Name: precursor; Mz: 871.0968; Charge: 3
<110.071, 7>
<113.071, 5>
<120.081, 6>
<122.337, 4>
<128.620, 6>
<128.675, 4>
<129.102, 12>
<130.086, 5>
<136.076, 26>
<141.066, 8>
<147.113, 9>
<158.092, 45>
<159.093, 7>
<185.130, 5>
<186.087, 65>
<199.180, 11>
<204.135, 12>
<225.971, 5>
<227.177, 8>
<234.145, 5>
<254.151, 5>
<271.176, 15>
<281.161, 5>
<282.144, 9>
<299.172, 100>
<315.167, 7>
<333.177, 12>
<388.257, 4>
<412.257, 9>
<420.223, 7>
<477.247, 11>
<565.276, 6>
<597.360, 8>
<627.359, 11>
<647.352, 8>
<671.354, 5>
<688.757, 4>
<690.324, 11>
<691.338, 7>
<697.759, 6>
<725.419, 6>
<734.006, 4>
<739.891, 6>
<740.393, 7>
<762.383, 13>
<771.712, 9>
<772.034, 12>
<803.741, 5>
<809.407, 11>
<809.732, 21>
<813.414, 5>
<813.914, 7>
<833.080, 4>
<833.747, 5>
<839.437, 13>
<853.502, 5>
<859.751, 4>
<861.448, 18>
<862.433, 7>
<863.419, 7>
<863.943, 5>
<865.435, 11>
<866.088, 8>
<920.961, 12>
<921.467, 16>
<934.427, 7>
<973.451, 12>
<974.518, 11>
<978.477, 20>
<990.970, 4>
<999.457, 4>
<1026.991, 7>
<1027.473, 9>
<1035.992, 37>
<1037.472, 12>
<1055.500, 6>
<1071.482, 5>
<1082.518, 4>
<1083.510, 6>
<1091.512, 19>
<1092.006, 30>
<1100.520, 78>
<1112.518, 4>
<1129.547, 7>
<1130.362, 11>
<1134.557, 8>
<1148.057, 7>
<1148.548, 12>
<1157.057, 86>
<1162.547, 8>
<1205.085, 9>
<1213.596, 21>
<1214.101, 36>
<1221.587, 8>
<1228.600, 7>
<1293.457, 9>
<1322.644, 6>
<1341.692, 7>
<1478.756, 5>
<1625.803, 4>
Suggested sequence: NALLEDDNTFHLVRPADELDEGK
Reliability: 99%
Competing matches: -
Monoisotopic mass: 2610.2562 Da
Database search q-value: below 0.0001
Observed mass: 2610.269 Da
Interpreted peaks: b(3) = 299.17; y(20)(2+) = 1157.06; y(19)(2+) = 1100.52; b(2) = 186.09; a(2) = 158.09; y(18)(2+) = 1035.99; y(21)(2+) 13C = 1214.10; y(19)-NH3(2+) = 1092.01; y(21)(2+) = 1213.60; y(17)(2+) = 978.48; y(19)-H2O(2+) = 1091.51; y(16)(2+) 13C = 921.47; a(3) = 271.18; y(1)-H2O = 129.10; y(20)-NH3(2+) = 1148.55; y(9) = 973.45; y(16)(2+) = 920.96; y(3) = 333.18; y(2) = 204.14; internal LL-CO = 199.18; y(6) = 690.32; y(1) = 147.11; y(21)-NH3(2+) = 1205.09; y(18)-NH3(2+) = 1027.47; b(3)-NH3 = 282.14; b(4) = 412.26; internal LL = 227.18; y(14)(2+) 13C = 813.91; y(20)-H2O(2+) = 1148.06; y(18)-H2O(2+) = 1026.99; y(12) = 1341.69; imm. H = 110.07; y(11) = 1228.60; y(13)(2+) 13C = 740.39; y(10) = 1129.55; y(3)-H2O = 315.17; y(13)(2+) = 739.89; y(10)(2+) = 565.28; imm. F = 120.08; y(12)(2+) = 671.35; y(15)(2+) = 863.94; y(13) = 1478.76; y(14)(2+) = 813.41; internal AL = 185.13; b(3)-H2O = 281.16; y(1)-NH3 = 130.09; y(10)-NH3 = 1112.52; y(22)(3+) = 833.08; y(14) = 1625.80

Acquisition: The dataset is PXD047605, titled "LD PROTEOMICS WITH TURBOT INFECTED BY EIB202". The analysed material came from Scophthalmus maximus. Turbot were injected intraperitoneally with PBS, live Edwardsiella piscicida EIB202, or inactivated EIB202 to test how immune stimulation changes the liver lipid droplet proteome. Liver lipid droplets were isolated 48 hours after injection and analysed by label-free quantitative proteomics. Sample details: material: liver lipid droplets; time: 48 hours post-injection; treatment: PBS injection (control). Digestion was done with trypsin. MS/MS on Q Exactive HF, fragmentation by HCD.